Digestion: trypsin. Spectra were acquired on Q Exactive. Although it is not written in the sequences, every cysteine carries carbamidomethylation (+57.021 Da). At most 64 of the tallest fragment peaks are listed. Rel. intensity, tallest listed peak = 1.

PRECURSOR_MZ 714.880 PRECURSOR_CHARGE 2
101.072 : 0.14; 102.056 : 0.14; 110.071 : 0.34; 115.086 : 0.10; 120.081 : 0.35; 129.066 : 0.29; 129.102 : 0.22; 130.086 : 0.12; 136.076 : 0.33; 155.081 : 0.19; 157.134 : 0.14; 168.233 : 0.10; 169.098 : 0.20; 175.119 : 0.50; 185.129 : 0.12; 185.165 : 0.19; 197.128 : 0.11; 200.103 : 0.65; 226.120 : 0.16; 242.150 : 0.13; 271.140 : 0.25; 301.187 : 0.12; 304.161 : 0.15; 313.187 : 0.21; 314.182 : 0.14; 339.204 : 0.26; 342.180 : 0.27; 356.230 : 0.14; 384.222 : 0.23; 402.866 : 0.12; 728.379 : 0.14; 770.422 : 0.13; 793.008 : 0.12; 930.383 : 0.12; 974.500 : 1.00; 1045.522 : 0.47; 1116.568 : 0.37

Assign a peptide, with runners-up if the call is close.
AGALAAPMSIIEER
Estimated confidence: 0.99

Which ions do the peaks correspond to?
a2: 101.072
immonium E: 102.056
b2: 129.066
internal AL-28: 157.134
internal AP: 169.098
y1: 175.119
internal AL: 185.129
b3: 200.103
internal GAL: 242.150
y2: 304.161
b4: 313.187
a5: 356.230
b5: 384.222
y8: 974.500
y9: 1045.522
y10: 1116.568